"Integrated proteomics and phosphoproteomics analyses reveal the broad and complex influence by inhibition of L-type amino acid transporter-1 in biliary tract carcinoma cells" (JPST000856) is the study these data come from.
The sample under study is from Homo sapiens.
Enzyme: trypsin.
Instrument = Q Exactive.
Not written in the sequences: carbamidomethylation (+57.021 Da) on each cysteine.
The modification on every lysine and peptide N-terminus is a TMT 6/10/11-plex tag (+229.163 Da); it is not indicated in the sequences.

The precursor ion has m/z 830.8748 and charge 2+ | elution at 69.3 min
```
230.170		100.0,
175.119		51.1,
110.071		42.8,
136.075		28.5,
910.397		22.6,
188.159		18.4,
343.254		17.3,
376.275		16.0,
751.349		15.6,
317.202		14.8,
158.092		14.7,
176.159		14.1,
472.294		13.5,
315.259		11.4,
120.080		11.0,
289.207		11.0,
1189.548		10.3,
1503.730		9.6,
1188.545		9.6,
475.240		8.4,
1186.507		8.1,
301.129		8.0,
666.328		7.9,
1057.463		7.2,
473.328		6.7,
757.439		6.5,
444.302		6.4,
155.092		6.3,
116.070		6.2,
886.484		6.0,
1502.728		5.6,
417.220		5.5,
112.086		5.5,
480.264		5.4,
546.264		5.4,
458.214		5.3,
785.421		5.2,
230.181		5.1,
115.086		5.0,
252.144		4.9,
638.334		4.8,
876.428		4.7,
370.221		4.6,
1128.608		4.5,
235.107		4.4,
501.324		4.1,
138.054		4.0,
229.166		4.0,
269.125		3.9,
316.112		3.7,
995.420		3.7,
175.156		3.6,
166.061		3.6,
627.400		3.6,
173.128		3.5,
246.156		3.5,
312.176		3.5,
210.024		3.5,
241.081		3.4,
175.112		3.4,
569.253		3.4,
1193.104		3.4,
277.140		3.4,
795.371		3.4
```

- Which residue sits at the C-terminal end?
  Arginine (R).

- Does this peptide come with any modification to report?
  No modifications to list.

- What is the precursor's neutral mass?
  Using (m/z − 1.00728) × 2, the mass is 1659.735 Da.

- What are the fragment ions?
  175.119 = y1, 312.176 = y2, 475.240 = y3, 751.349 = y5, 995.420 = y7, 317.202 = b1, 480.264 = b2, 666.328 = b4, 795.371 = b5, 910.397 = b6, 1057.463 = b7, 1186.507 = b8, 158.092 = y1-NH3, 458.214 = y3-NH3, 289.207 = a1, 638.334 = a4, 301.129 = int(YH), 316.112 = int(GEE), 110.071 = imm H, 112.086 = imm R-NH3, 120.080 = imm F, 136.075 = imm Y, 230.170 = tag ion

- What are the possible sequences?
  SYGEEDFEYHR
Certainty: 0.99

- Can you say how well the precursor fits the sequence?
  theoretical_mz=830.8757; error=-1.1 ppm.

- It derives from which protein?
  Anion exchange protein 2 (SLC4A2, P04920), residues 65 to 75.

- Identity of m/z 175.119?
  It is y1 at m/z 175.119: the last residue (R), charge 1+.

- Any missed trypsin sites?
  None present.